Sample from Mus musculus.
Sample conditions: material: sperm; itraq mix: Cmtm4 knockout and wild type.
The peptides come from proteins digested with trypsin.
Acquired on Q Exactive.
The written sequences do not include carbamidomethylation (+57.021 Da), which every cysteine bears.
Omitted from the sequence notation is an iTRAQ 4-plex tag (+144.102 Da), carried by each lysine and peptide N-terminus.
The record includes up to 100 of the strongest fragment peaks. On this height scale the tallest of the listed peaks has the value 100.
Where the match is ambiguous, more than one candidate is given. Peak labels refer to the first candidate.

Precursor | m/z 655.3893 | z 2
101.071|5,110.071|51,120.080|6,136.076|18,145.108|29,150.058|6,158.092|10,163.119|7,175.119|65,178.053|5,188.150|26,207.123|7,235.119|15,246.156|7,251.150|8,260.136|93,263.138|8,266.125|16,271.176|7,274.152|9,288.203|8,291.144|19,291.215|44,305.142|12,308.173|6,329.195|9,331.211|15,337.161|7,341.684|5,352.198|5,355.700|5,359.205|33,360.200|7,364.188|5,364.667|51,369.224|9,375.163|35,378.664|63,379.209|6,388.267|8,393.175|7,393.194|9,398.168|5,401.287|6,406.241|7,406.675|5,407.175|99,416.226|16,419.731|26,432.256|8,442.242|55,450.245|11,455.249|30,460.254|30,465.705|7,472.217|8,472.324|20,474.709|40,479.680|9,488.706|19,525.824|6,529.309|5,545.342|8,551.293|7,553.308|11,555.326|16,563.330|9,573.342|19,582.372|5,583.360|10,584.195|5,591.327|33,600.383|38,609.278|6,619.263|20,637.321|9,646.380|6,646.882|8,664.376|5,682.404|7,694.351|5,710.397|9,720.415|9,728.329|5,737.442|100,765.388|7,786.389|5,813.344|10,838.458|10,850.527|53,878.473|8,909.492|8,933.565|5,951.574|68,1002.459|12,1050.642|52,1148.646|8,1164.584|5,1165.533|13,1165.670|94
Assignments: y1 +R 175.119; y2 +L 288.203; y3 +L 401.287; y4 +A 472.324; y5 +Q 600.383; y6 +H 737.442; y6 2+ 369.224; y7 +L 850.527; y8 +T 951.574; y9 +V 1050.642; y9 2+ 525.824; b1 +D 260.136; b2 +V 359.205; b3 +T 460.254; b4 +L 573.342; b5 +H 710.397; b5 2+ 355.700; b6 +Q 838.458; b6 2+ 419.731; b7 +A 909.492; b7 2+ 455.249; y1-NH3 158.092; y2-NH3 271.176; y5-NH3 583.360; y6-NH3 720.415; y8-H2O 933.565; b3-H2O 442.242; b4-H2O 555.326; a2 331.211; a3 432.256; a4 545.342; a5 682.404; parent-H2O 2+ 646.380; parent-NH3 2+ 646.882; LH internal 251.150; HQ internal 266.125; HQA internal 337.161; TLH internal 352.198; LHQ internal 379.209; LHQA internal 450.245; imm Q 101.071; imm H 110.071; intact tag 145.108
Call: DVTLHQALLR (prob. 0.99)
Modified residues: only the fixed ones
Theoretical neutral mass: 1308.7636 Da
Precursor error: +0.4 ppm
Intensity explained: 53%
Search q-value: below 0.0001
From protein: Ran guanine nucleotide release factor (Rangrf, Q9JIB0)
Observed mass: 1308.764 Da